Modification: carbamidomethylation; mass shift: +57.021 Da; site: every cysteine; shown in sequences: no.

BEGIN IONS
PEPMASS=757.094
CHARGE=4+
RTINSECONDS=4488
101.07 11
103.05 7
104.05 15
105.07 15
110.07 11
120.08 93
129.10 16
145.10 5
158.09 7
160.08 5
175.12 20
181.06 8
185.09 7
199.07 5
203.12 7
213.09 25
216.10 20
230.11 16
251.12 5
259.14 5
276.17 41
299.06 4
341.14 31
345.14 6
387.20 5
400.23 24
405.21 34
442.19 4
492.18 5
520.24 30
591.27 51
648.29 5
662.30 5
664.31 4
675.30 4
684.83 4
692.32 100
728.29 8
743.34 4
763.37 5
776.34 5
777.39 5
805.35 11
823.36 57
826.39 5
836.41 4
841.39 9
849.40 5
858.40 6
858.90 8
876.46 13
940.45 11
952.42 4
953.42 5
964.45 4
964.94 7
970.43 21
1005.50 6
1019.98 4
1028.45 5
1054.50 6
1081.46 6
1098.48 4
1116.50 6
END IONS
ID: SQEM[Oxidation]VHLVNKESSETPDQFMTADETR
Estimated probability: 0.99
Molecular formula: C124H197N35O49S2 | Calculated mass: 3024.3441 Da | Protein match: CD44 antigen (CD44, P16070) | Residues: 706-731 | Neutral mass: 3024.347 Da
Ion assignments: 101.07 immonium Q; 104.05 immonium M; 110.07 immonium H; 120.08 immonium F; 158.09 y1-NH3+; 175.12 y1+; 185.09 PD-CO internal; 199.07 b2-NH3+; 213.09 PD internal; 216.10 b2+; 259.14 y2-NH3+; 276.17 y2+; 341.14 PDQ internal; 345.14 b3+; 387.20 y3-H2O+; 405.21 y3+; 442.19 TPDQ internal; 492.18 b4+; 520.24 y4+; 591.27 y5+; 664.31 b6-CH4SO+; 675.30 y6-NH3+; 692.32 y6+; 777.39 b7-CH4SO+; 805.35 y7-H2O+; 823.36 y7+; 841.39 b7+; 849.40 b15-H2O++; 858.40 b15++; 858.90 b15++ M+1; 876.46 b8-CH4SO+; 940.45 b8+; 952.42 y8-H2O+; 953.42 y8-H2O+ M+1; 964.45 b17++; 964.94 b17++ M+1; 970.43 y8+; 1054.50 b9+; 1081.46 y9-NH3+; 1098.48 y9+

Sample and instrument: Source organism: Homo sapiens. The sample: material: primary fibroblasts; treatment: interleukin 1-beta; extract: cytoplasmic fraction; method: Q Exactive, data-dependent, label-free. Proteolysis was carried out with trypsin. Precursors were fragmented using HCD.